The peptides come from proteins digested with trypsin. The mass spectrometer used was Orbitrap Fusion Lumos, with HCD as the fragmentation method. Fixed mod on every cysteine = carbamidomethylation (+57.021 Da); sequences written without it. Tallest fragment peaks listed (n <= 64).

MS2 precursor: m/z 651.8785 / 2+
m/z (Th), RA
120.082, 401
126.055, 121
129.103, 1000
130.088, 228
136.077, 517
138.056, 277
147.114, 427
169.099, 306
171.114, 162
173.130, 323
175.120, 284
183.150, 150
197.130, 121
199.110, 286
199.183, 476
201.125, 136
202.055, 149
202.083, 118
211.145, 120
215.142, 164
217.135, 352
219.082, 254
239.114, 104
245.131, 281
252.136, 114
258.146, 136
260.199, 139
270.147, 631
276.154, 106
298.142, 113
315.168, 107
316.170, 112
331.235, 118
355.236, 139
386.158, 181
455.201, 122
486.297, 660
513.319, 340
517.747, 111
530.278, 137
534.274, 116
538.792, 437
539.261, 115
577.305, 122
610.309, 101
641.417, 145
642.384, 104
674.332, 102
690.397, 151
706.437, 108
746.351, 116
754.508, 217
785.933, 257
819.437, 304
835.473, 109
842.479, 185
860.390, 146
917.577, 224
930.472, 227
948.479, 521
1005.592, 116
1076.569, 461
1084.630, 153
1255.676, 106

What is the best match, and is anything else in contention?
LIKEELMDALK
Chance of being right: 99%

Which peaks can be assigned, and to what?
{"129.103": "y1-H2O", "130.088": "y1-NH3", "147.114": "y1", "199.183": "a2", "260.199": "y2", "331.235": "y3", "530.278": "y9-NH3++", "538.792": "y9++", "577.305": "y5", "690.397": "y6", "819.437": "y7", "930.472": "y8-H2O", "948.479": "y8", "1076.569": "y9"}

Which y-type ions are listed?
y1, y2, y3, y5, y6, y7, y8 and y9.

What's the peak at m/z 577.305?
m/z 577.305: y5, the last 5 residues (MDALK), charge 1+.